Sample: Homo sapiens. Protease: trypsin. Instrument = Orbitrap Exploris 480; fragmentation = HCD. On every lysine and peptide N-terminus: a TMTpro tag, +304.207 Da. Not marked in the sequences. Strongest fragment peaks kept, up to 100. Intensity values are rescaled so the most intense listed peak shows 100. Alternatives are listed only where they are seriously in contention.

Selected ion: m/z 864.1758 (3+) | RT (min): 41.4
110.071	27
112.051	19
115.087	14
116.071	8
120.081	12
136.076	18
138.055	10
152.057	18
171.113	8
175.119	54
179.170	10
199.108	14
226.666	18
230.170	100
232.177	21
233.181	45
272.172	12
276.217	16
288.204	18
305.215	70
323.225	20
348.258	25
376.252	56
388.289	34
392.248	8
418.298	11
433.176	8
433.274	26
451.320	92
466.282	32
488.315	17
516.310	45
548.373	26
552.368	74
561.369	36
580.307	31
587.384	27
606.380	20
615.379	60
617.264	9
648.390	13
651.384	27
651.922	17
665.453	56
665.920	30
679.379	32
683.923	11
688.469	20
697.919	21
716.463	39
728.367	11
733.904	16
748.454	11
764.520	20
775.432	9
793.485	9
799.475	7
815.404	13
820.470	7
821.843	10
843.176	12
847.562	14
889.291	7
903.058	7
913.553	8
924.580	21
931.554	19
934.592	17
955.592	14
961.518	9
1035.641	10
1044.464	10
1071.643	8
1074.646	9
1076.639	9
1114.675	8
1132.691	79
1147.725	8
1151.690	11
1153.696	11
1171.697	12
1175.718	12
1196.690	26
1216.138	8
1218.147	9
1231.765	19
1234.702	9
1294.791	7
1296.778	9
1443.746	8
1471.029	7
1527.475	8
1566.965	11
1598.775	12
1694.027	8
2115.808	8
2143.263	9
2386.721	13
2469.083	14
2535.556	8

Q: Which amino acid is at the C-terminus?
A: That is lysine (K).

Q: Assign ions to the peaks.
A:
cleaved tag: 305.215
a1: 348.258
b1: 376.252
PTSM(ox) internal: 433.176
b2: 433.274
y1: 451.320
b3-CH4SO: 516.310
y2: 552.368
b3: 580.307
b4-CH4SO: 615.379
b7^2: 648.390
a4: 651.384
y3: 665.453
b4: 679.379
b8^2: 697.919
VPSK internal: 716.463
y4: 764.520
y5-CH4SO: 847.562
y6-CH4SO: 934.592
y7-CH4SO: 1035.641
y8-CH4SO: 1132.691
y8: 1196.690
y9-CH4SO: 1231.765

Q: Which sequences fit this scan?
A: AGM(ox)VPSKVPTSM(ox)VLTK
How sure: 0.99

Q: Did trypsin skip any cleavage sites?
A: Missed sites: 1, after K7.

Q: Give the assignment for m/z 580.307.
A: m/z 580.307 represents b3, namely the first 3 residues (AGM), charge 1+.